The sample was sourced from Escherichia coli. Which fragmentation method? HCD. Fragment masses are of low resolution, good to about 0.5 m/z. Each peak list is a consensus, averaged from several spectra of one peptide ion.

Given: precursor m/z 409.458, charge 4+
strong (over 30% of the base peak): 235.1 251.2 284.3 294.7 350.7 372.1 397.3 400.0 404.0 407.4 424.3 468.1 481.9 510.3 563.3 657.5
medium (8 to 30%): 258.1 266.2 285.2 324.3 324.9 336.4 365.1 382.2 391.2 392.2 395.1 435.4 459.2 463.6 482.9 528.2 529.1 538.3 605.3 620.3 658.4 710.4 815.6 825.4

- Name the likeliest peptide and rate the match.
  YDFHQEPAHIL(+6)MK
Estimated confidence: very strong, 99%
Could also be: none

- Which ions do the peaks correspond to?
    397.3 y3 +L(+6)MK
  510.3 y4 +I
  324.3 y5++ +H
  815.6 y7 +PA
  605.3 y10++ +HQE
  404.0 y10+++
  459.2 b7++
  251.2 a2
  563.3 b4 or b9++

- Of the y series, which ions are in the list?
  y3, y4, y5, y7 and y10.

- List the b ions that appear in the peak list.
  b7.